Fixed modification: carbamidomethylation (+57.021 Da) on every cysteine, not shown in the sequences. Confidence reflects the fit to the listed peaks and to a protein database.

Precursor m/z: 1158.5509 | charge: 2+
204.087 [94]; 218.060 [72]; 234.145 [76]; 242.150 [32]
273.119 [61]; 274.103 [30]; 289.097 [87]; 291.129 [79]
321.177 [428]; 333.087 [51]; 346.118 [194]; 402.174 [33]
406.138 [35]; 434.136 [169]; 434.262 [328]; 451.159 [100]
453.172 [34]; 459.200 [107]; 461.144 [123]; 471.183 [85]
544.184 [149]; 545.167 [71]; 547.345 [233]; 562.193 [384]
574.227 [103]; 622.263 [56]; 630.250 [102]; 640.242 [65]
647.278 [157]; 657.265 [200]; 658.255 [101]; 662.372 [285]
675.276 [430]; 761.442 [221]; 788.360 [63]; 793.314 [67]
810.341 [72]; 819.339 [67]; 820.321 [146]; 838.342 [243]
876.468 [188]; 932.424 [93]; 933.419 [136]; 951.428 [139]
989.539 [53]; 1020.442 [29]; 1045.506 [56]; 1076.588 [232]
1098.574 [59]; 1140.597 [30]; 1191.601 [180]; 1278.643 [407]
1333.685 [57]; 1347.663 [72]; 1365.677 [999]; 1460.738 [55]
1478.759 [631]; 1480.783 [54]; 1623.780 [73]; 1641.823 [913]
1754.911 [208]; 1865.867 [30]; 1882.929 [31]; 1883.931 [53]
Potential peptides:
- TDGCQIYLSSDSLDVDIISSK: 0.99
Elemental formula: C97H158N24O39S; Theoretical neutral mass: 2315.0839 Da; Bonds covered: 16 of 20; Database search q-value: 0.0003; Protein: C-CAP/cofactor C-like domain-containing protein (PSYICH_LOCUS6507, A0A9P0CT59); Position in protein: 357-377; Neutral mass: 2315.087 Da; Order taken from the database: T1-G3, S12-L13, S20-K21
Explained peaks: 1365.68 = y13 | 1641.82 = y15 | 1478.76 = y14 | 675.28 = b6 | 321.18 = y3 | 1278.64 = y12 | 562.19 = b5 | 434.26 = y4 | 662.37 = y6 | 838.34 = b7 | 547.35 = y5 | 1076.59 = y10 | 761.44 = y7 | 1754.91 = y16 | 657.27 = b6-H2O | 346.12 = internal-GCQ | 876.47 = y8 | 1191.60 = y11 | 434.14 = b4 | 647.28 = a6 | 544.18 = b5-H2O | 951.43 = b8 | 933.42 = b8-H2O | 461.14 = internal-DGCQ | 459.20 = internal-GCQI | 658.26 = b6-NH3 | 289.10 = internal-CQ | 234.15 = y2 | 218.06 = internal-GC | 810.34 = a7 | 1347.66 = y13-H2O | 545.17 = b5-NH3 | 1460.74 = y14-H2O | 333.09 = internal-DGC | 406.14 = a4 | 242.15 = internal-QI | 274.10 = b3 | 1020.44 = b9-H2O

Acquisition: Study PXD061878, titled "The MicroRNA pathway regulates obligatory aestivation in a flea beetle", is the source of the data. The sample material stems from Psylliodes chrysocephalus. Experimental condition: material: whole body, adult females (pool of 4). Proteins were digested with trypsin. Tandem mass spectra were obtained on Q Exactive by means of HCD fragmentation.